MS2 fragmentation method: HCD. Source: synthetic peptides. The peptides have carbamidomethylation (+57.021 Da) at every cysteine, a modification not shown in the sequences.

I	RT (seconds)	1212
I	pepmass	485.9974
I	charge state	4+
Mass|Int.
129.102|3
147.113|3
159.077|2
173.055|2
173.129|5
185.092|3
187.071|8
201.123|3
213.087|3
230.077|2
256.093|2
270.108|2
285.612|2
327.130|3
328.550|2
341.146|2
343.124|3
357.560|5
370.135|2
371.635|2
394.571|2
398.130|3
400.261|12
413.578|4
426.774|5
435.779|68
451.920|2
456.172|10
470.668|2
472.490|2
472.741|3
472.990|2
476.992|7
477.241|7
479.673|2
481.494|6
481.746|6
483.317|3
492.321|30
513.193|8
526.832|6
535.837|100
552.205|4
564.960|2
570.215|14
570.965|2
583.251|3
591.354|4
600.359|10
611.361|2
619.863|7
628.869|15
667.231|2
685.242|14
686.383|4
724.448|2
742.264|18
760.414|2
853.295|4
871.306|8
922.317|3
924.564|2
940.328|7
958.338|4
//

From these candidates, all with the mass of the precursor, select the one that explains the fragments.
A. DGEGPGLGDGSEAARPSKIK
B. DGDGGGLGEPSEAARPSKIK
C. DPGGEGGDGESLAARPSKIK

DPGGEGGDGESLAARPSKIK, labeled C.

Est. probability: 0.85
Close rivals: PDGGEGGDGESLAARPSKIK (0.15)
Marked peaks, assuming the first:
y1-H2O: 129.10
y1: 147.11
int GE-CO: 159.08
int GD: 173.06
int SL-CO: 173.13
a2: 185.09
int GE: 187.07
int SL: 201.12
b2: 213.09
int GGD: 230.08
b3: 270.11
b4: 327.13
y9^3: 328.55
int PGGE: 341.15
y10^3: 357.56
y7^2: 400.26
y8-H2O^2: 426.77
y8^2: 435.78
b5: 456.17
parent-H2O^4: 481.49
parent-H2O^4 M+1: 481.75
y9-H2O^2: 483.32
y9^2: 492.32
b6: 513.19
y10-H2O^2: 526.83
y10^2: 535.84
b7-H2O: 552.21
b7: 570.22
y11-H2O^2: 591.35
y11^2: 600.36
y12-H2O^2: 619.86
y12^2: 628.87
b8-H2O: 667.23
b8: 685.24
y13^2: 686.38
b9: 742.26
b10-H2O: 853.30
b10: 871.31
b11-H2O: 940.33
b11: 958.34